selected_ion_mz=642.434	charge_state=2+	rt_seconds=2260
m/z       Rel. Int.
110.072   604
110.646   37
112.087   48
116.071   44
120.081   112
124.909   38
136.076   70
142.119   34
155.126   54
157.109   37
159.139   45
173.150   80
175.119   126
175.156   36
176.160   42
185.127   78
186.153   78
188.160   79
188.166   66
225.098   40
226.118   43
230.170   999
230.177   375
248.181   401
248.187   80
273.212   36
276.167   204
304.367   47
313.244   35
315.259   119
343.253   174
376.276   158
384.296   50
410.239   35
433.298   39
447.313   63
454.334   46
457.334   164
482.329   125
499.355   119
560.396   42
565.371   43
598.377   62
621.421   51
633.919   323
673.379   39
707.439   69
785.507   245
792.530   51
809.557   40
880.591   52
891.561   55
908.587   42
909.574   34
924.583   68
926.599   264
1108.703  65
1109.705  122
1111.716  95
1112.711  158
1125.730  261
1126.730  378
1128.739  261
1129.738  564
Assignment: (tmt)-IRPQLAK(tmt)
Probability correct: 95%
Molecular formula: C53[13C]8H108N14[15N]2O13
Bonds covered: 5 of 6
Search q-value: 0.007
Measured neutral mass: 1282.853 Da
Marked peaks: 112.09 = R-NH3 immonium, 230.17 = tag ion, 315.26 = a1, 343.25 = b1, 376.28 = y1, 447.31 = y2, 482.33 = b2-NH3, 499.36 = b2, 560.40 = y3, 633.92 = precursor-NH3++, 707.44 = b4-NH3, 785.51 = y5, 880.59 = a6, 891.56 = b6-NH3, 908.59 = b6, 924.58 = y6-NH3

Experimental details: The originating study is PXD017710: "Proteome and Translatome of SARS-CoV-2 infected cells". The sample is from Homo sapiens. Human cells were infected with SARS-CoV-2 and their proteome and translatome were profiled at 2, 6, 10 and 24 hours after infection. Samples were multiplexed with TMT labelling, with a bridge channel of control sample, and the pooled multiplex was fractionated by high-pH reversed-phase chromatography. Sample details: run type: fraction series; material: cells; fraction: 8. Digested with trypsin. The instrument in this experiment was Q Exactive HF; ions were fragmented by HCD.